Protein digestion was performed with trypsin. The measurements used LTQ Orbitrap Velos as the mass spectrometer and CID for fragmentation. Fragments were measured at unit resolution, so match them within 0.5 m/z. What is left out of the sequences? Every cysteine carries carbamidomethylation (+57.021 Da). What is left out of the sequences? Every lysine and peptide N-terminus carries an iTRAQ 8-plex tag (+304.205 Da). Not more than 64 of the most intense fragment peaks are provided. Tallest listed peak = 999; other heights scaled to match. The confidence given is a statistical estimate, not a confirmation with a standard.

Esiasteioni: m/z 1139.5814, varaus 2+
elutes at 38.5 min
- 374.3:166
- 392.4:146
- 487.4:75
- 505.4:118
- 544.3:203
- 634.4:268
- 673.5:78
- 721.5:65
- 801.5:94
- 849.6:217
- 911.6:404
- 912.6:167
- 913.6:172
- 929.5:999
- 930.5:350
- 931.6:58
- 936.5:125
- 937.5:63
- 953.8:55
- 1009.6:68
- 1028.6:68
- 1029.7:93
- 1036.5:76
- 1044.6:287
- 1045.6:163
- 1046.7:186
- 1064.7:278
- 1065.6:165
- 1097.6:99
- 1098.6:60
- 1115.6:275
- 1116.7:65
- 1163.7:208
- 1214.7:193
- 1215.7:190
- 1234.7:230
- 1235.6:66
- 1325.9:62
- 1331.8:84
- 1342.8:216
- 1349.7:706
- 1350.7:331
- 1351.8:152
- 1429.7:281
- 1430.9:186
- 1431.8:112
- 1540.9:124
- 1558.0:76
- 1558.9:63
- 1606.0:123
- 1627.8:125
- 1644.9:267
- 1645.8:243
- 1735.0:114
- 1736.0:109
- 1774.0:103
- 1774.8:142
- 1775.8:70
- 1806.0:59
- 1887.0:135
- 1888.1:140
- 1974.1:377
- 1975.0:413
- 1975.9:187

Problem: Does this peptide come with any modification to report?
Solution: No modification to report.

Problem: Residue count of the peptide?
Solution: A total of 18 residues.

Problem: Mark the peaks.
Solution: {"544.3": "y5", "673.5": "y6 +E", "801.5": "y7 +Q", "929.5": "y8 +Q", "1044.6": "y9 +D", "1115.6": "y10 +A", "1214.7": "y11 +V", "1342.8": "y12 +Q", "1429.7": "y13 +S", "1558.0": "y14 +Q", "1644.9": "y15 +S", "1774.0": "y16 +E", "1887.0": "y17 +L", "392.4": "b1 +S", "505.4": "b2 +L", "634.4": "b3 +E", "721.5": "b4 +S", "849.6": "b5 +Q", "936.5": "b6 +S", "1064.7": "b7 +Q", "1163.7": "b8 +V", "1234.7": "b9 +A", "1349.7": "b10 +D", "1606.0": "b12 +QQ", "1735.0": "b13 +E", "1806.0": "b14 +A", "911.6": "y8-H2O", "1097.6": "y10-H2O", "1540.9": "y14-NH3", "1627.8": "y15-NH3", "487.4": "b2-H2O", "1046.7": "b7-H2O", "1331.8": "b10-H2O", "1974.1": "b16-NH3", "1036.5": "a7", "930.5": "y8 iso1", "937.5": "b6 iso1", "1045.6": "y9 iso1", "1065.6": "b7 iso1", "1116.7": "y10 iso1", "1235.6": "b9 iso1", "1350.7": "b10 iso1", "1430.9": "y13 iso1", "1558.9": "y14 iso1", "1645.8": "y15 iso1", "1736.0": "b13 iso1", "1888.1": "y17 iso1", "1975.0": "b16-NH3 iso1"}

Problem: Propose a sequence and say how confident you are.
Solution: SLESQSQVADQQEANALR
Assignment confidence: 0.99